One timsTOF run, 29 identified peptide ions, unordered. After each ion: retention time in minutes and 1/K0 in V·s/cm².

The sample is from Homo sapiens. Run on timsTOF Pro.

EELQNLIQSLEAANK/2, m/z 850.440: 86.1 min, 1/K0 1.067
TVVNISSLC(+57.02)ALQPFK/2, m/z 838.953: 83.2 min, 1/K0 1.067
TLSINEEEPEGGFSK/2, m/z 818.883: 48.8 min, 1/K0 1.031
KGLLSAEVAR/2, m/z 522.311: 30.7 min, 1/K0 0.885
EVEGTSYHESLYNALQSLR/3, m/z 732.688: 69.0 min, 1/K0 1.006
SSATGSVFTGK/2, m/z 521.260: 26.2 min, 1/K0 0.838
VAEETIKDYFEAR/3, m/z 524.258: 52.9 min, 1/K0 0.812
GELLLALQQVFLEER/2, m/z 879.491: 104.5 min, 1/K0 1.104
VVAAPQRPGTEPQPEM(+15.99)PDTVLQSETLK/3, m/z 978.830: 52.9 min, 1/K0 1.035
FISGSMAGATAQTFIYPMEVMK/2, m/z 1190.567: 91.5 min, 1/K0 1.263
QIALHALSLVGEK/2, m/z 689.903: 57.0 min, 1/K0 1.018
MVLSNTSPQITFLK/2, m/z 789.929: 70.9 min, 1/K0 1.054
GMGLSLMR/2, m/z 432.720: 50.5 min, 1/K0 0.792
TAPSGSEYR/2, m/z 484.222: 12.2 min, 1/K0 0.820
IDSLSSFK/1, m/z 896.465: 39.7 min, 1/K0 1.134
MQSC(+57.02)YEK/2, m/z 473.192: 6.9 min, 1/K0 0.809
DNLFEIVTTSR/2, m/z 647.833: 74.8 min, 1/K0 0.935
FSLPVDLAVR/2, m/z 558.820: 76.8 min, 1/K0 0.869
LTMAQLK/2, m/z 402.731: 35.5 min, 1/K0 0.781
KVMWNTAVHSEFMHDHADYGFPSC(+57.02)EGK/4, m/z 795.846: 53.7 min, 1/K0 0.952
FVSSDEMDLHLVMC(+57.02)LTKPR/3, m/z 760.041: 74.7 min, 1/K0 1.013
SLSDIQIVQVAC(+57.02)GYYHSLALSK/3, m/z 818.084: 92.0 min, 1/K0 1.035
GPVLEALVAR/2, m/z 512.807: 57.9 min, 1/K0 0.840
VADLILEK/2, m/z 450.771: 45.5 min, 1/K0 0.812
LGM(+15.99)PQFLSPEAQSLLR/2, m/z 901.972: 76.0 min, 1/K0 1.102
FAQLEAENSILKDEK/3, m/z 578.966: 50.7 min, 1/K0 0.880
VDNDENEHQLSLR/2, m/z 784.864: 29.1 min, 1/K0 1.017
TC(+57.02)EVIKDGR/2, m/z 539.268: 15.0 min, 1/K0 0.870
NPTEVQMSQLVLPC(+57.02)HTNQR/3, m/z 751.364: 55.1 min, 1/K0 0.931